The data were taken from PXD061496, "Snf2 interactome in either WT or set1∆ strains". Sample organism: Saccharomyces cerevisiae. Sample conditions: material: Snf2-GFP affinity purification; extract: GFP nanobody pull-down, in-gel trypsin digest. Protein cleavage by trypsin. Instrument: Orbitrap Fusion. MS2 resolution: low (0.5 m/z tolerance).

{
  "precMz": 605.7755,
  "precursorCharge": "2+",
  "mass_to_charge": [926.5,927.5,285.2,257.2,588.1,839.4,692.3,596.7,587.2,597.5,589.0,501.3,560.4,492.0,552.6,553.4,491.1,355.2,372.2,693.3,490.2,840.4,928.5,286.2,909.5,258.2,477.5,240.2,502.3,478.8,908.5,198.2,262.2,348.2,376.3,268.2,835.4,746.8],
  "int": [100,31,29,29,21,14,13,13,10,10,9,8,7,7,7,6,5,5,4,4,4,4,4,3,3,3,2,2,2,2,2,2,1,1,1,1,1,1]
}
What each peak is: 262.2 (y2+); 376.3 (y3+); 490.2 (y4+); 692.3 (y6+); 839.4 (y7+); 926.5 (y8+); 285.2 (b2+); 372.2 (b3+); 835.4 (b7+); 587.2 (y5-H2O+); 909.5 (y8-NH3+); 268.2 (b2-NH3+); 355.2 (b3-NH3+); 501.3 (b4-H2O+); 257.2 (a2+); 596.7 (precursor-H2O++); 840.4 (y7+ isotope); 927.5 (y8+ isotope)
Peptide: (cam)-NISFSDNNSR, 0.65
Observed mass: 1209.536 Da